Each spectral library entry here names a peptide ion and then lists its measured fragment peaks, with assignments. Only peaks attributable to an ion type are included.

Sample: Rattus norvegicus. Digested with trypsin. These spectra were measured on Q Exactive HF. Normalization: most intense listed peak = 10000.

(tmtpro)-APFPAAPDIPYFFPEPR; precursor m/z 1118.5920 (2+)
120.08 (513) immonium F
169.10 (497) PA internal
175.12 (306) y1
213.09 (271) PD internal
217.13 (432) PF-CO internal
240.13 (701) PAA internal
245.13 (418) PF internal
255.15 (781) y2-NH3
272.17 (2734) y2
305.21 (1832) tag ion
348.26 (3064) a1
376.25 (10000) b1
408.19 (364) PYF internal
413.22 (289) PFPA internal
452.21 (430) PAAPD internal
473.30 (509) b2
481.24 (388) y4-NH3
484.26 (484) PFPAA internal
498.27 (1010) y4
592.38 (1865) a3
620.37 (3523) b3
645.34 (650) y5
760.47 (367) a5
788.46 (1427) b5
792.40 (423) y6
831.50 (304) a6
859.50 (1980) b6
1035.49 (387) y8-NH3
1052.52 (3982) y8
1071.58 (938) b8
1165.60 (9634) y9
1184.66 (621) b9
1263.61 (338) y10-NH3
1280.63 (416) y10
1377.68 (5264) y11
1448.72 (1659) y12
1519.76 (727) y13
1616.81 (6348) y14
1763.88 (605) y15
1860.93 (7373) y16
2236.18 (4214) prec
How sure: 99%

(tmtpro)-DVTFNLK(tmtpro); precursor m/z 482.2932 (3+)
120.08 (10000) immonium F
262.12 (579) FN internal
305.21 (1633) tag ion
420.24 (3914) b1
451.32 (7124) y1
491.31 (646) a2
519.31 (3274) b2
564.40 (1676) y2
592.36 (459) a3
602.35 (3240) b3-H2O
620.36 (4102) b3
661.42 (1597) y3-NH3
678.45 (1054) y3
739.44 (170) a4
767.43 (497) b4
808.49 (201) y4-NH3
881.47 (355) b5
How sure: 99%